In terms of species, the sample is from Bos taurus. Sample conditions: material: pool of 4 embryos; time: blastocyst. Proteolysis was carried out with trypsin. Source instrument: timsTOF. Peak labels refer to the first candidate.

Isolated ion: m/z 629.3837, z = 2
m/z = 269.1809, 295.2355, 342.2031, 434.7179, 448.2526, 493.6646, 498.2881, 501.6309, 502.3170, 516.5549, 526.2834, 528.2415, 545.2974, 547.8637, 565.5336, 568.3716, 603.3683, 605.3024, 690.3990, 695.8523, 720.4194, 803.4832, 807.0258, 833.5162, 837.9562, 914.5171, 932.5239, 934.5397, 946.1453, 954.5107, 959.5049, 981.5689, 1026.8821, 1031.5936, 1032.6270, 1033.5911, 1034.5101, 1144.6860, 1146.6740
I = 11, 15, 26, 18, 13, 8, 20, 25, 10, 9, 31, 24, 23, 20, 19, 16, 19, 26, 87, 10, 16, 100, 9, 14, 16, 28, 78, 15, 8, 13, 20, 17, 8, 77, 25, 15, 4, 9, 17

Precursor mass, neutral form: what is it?
The expression (m/z − 1.00728) × 2 evaluates to 1256.753 Da.

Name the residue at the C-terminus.
K, lysine.

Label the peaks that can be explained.
ion	m/z
y7	803.4832
y6	690.3990
y8	932.5239
y9	1031.5936
y8-H2O	914.5171
internal-LVE	342.2031
y5	603.3683
b5	568.3716
y4	502.3170
y10	1144.6860

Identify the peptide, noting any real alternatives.
ILVELSTLLEK
P(correct): 99%

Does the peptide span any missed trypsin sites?
Count: 0.

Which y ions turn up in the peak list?
y4, y5, y6, y7, y8, y9 and y10.

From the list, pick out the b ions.
b5.